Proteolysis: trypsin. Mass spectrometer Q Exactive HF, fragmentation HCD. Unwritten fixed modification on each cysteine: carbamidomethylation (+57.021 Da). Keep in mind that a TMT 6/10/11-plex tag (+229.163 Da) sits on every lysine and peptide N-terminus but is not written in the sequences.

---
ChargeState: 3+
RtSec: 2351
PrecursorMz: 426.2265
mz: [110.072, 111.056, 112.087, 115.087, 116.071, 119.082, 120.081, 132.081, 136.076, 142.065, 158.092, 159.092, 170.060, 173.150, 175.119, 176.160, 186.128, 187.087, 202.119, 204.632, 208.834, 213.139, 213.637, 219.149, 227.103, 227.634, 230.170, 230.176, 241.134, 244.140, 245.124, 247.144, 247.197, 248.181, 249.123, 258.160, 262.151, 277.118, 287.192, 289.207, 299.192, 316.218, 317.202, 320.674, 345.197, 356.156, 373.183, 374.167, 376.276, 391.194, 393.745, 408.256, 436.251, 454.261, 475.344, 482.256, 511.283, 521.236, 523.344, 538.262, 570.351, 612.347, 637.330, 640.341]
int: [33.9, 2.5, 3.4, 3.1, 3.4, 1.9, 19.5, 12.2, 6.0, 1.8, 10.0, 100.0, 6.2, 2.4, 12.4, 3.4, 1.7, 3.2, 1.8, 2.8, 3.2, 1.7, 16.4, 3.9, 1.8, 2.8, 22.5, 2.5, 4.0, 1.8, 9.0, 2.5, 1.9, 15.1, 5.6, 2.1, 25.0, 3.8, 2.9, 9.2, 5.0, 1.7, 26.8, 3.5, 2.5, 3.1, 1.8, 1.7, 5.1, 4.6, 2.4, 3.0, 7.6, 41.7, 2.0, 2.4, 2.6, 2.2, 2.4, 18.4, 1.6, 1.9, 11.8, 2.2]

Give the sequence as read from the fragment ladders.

With a charge of 3+, the precursor at m/z 426.2265 amounts to 1275.658 Da as a neutral molecule.

y series, reading in from the C-terminus, initial value water plus a proton (19.018):
y1 175.119: +156.101 = R
y2 262.151: +87.032 = S
y3 391.194: +129.043 = E
y4 538.262: +147.068 = F
y5 637.330: +99.068 = V
What is left from the last y ion to MH+: 639.33 = an unassigned stretch

Reading the b ions from the N-terminus, with a proton (1.007) as the start:
b1 317.202: +316.195 = S with the terminal +229.16
b2 454.261: +137.059 = H
b3 640.341: +186.080 = W

The matched peptide reads SHWVFESR and has a calculated mass of 1275.656 Da.

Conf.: 99%
Labelled peaks: immonium W 159.092 | b2 454.261 | immonium H 110.072 | b1 317.202 | y2 262.151 | whole tag 230.170 | immonium F 120.081 | y4 538.262 | y1 175.119 | y5 637.330 | y1-NH3 158.092 | a1 289.207 | y2-NH3 245.124 | b2-H2O 436.251 | internal FE-CO 249.123 | y3 391.194 | internal VF-CO 219.149 | internal FE 277.118 | b3(2+) 320.674 | immonium R-NH3 112.087 | b2(2+) 227.634 | internal VF 247.144 | b3 640.341 | y4-NH3 521.236 | a3 612.347 | y3-H2O 373.183 | y2-H2O 244.140 | y3-NH3 374.167